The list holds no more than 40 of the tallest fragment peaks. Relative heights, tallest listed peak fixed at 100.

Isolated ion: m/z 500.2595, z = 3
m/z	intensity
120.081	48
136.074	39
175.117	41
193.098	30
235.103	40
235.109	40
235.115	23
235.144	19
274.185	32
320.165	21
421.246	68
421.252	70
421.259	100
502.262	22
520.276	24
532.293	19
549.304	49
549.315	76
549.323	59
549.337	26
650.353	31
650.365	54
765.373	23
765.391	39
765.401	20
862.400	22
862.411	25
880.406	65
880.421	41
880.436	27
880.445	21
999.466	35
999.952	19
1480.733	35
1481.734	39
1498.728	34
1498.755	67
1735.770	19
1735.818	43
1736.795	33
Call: ISVGYVDDTQFVR
Confidence in the match: high, 99%
Alternative assignments: none close
PTMs: none | Bonds covered: 8 of 12 | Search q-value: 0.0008 | Observed mass: 1497.757 Da | Stretches of unproven order: I1-Y5
Annotated peaks: 175.117 -> y1, 274.185 -> y2, 421.259 -> y3, 549.315 -> y4, 650.365 -> y5, 765.391 -> y6, 880.421 -> y7, 520.276 -> b5, 532.293 -> y4-NH3, 862.400 -> y7-H2O, 502.262 -> b5-H2O, 1498.755 -> precursor, 320.165 -> VGY internal, 120.081 -> imm. F, 136.074 -> imm. Y

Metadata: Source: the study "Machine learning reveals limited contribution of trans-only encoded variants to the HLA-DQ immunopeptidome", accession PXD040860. Organism of origin: Homo sapiens. The sample: run type: fraction series; strain: IHW09061; material: HLA-homozygous B lymphoblastoid cells; medium: RPMI with 15% fetal bovine serum and sodium pyruvate; extract: HLA-DQ-bound peptides (SPVL3 antibody affinity eluate); fraction: RP-HPLC fraction 21. Undigested sample; no protease applied. Data acquired on TripleTOF 5600.